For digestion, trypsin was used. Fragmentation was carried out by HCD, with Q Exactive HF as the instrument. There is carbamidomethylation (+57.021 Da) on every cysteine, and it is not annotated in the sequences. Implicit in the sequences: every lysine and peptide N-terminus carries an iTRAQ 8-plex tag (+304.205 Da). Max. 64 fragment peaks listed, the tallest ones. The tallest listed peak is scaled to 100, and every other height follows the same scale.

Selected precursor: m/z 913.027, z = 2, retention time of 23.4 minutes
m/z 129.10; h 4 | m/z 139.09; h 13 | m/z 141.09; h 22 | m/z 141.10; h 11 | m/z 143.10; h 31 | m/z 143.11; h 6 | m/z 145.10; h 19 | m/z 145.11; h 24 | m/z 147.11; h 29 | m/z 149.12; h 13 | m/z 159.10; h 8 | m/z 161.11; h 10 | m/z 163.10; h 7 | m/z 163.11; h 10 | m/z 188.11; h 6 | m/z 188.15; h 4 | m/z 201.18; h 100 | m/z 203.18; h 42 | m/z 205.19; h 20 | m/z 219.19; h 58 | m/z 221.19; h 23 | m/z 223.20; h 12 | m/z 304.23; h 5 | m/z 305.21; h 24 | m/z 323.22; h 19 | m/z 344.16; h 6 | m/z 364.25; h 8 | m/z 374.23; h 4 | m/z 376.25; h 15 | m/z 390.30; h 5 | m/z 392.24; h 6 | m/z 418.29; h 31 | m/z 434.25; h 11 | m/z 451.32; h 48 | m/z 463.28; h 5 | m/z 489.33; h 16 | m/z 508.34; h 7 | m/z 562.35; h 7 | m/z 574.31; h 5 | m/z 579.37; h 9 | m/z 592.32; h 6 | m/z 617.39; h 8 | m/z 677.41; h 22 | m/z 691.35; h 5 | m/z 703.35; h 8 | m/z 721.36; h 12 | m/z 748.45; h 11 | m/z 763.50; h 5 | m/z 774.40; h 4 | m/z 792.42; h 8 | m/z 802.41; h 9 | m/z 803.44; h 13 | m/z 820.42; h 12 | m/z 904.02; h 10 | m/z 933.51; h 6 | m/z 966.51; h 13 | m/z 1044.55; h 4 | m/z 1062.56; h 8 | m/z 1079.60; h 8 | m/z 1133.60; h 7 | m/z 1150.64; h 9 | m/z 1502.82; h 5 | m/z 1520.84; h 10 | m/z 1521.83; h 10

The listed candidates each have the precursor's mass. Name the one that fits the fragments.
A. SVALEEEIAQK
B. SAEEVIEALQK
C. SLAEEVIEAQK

Choice B, SAEEVIEALQK.

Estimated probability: 0.99
Identified fragments: 451.32 [y1], 305.21 [whole tag], 820.42 [b5], 721.36 [b4], 904.02 [prec-H2O(2+)], 579.37 [y2], 802.41 [b5-H2O], 364.25 [a1], 1062.56 [b7], 703.35 [b4-H2O], 1133.60 [b8], 562.35 [y2-NH3], 933.51 [b6], 392.24 [b1], 592.32 [b3], 463.28 [b2], 574.31 [b3-H2O], 763.50 [y4], 1044.55 [b7-H2O]